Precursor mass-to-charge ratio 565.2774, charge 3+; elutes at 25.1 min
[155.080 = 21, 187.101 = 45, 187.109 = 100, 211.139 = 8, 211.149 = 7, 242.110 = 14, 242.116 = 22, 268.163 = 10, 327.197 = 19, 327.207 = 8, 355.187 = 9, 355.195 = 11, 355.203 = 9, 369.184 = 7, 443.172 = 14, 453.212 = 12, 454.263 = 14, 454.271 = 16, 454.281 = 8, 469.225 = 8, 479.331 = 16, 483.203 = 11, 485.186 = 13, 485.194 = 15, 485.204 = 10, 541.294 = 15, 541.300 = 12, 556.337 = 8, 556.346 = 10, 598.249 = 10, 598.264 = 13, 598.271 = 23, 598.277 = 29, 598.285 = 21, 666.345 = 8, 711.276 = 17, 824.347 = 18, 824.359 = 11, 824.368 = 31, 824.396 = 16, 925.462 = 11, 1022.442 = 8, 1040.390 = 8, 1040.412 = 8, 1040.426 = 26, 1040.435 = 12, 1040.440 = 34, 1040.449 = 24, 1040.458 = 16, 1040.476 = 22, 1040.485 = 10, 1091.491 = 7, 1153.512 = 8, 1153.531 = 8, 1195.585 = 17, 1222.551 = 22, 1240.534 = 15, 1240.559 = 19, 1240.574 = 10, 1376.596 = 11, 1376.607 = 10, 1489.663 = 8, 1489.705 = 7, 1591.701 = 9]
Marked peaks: y(2) (187.109), y(5) (454.263), y(6) (541.300), b(2) (211.149), b(4) (469.225), b(5) (598.271), b(7) (824.368), b(9) (1040.440), b(10) (1153.531), b(11) (1240.559), b(9)-18 (1022.442), b(11)-18 (1222.551), b(13)-18 (1376.607), b(14)-18 (1489.705), internal SPG (242.116), internal PGL (268.163), internal LSPG (355.195), internal PETD (443.172), internal PEEE (485.186), internal PEEEPE (711.276)
Sequence: LPEEEPETDLSPGLPA (confidence 99%)
Elemental formula: C74H116N16O29
Precursor error: +0.6 ppm
Share of listed intensity explained: 39%
Source protein: Lymphotoxin-beta (LTB, Q06643)
Observed mass: 1692.810 Da

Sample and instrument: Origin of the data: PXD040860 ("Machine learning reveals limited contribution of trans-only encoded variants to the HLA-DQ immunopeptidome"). The sample is from Homo sapiens. Recorded for this sample: run type: fraction series; strain: IHW09093; material: HLA-homozygous B lymphoblastoid cells; medium: RPMI with 15% fetal bovine serum and sodium pyruvate; extract: HLA-DQ-bound peptides (SPVL3 antibody affinity eluate); fraction: RP-HPLC fraction 21. Protease: none. Note that the instrument was TripleTOF 5600.